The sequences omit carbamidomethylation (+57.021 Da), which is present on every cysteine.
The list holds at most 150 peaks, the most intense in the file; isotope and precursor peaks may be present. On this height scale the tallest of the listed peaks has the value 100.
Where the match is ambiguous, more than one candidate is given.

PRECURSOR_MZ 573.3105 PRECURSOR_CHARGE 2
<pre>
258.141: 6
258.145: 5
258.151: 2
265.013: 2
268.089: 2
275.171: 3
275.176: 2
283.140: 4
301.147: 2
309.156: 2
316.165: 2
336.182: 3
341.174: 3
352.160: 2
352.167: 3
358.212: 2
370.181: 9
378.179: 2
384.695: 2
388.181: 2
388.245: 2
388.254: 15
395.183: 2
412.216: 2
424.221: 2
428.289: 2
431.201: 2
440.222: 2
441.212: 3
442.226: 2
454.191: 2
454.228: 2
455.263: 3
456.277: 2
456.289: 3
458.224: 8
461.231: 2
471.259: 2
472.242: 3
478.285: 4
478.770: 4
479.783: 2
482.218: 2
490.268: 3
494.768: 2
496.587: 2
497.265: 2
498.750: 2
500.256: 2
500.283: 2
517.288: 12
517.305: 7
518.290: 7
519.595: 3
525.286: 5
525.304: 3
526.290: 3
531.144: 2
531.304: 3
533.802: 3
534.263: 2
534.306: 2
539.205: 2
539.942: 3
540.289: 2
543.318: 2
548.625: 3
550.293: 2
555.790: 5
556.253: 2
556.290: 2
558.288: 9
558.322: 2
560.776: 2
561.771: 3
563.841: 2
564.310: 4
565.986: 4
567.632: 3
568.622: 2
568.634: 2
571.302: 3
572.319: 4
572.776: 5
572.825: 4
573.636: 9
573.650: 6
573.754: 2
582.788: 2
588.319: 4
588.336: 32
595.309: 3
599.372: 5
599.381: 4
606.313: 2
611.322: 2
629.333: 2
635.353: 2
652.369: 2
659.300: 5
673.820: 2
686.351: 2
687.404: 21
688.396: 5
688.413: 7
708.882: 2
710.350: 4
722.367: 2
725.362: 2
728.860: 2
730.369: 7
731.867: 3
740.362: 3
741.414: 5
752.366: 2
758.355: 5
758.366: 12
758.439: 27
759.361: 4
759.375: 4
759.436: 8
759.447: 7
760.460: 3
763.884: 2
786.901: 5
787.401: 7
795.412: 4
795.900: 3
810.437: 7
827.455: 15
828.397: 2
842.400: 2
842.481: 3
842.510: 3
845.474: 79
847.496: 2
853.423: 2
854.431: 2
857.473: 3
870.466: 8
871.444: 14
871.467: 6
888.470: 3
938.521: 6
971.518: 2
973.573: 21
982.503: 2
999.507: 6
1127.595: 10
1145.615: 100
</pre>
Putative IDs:
- GDKSAVAEIQK (confidence 0.99)
Calculated mass: 1144.6088 Da | Error: -2.1 ppm | Explained intensity: 54% | Neutral mass: 1144.606 Da | Order not fixed by the main ion series: G1-D2
Fragment assignments: 258.145: y2-NH3+, 275.171: y2+, 283.140: b3-H2O+, 301.147: b3+, 388.181: b4+, 388.254: y3+, 441.212: b5-H2O+, 442.226: internal AEIQ, 478.285: y9-H2O++, 478.770: y9-NH3++, 500.256: b10++, 517.305: y4+, 558.288: b6+, 564.310: parent-H2O++, 571.302: y5-NH3+, 588.336: y5+, 611.322: b7-H2O+, 629.333: b7+, 687.404: y6+, 688.413: y6+ iso1, 730.369: a8+, 740.362: b8-H2O+, 741.414: y7-NH3+, 758.366: b8+, 758.439: y7+, 759.375: b8+ iso1, 759.436: y7+ iso1, 827.455: y8-H2O+, 845.474: y8+, 871.444: b9+, 971.518: a10+, 973.573: y9+, 999.507: b10+, 1145.615: parent+

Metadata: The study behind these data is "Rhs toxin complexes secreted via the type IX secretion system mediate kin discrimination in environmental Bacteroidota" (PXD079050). Material from Chryseobacterium nematophagum was analysed. Experimental condition: material: culture supernatant (secreted proteins); genotype: wild type; time: overnight culture; extract: TCA precipitation. Digest: trypsin. The mass spectrometer was timsTOF HT.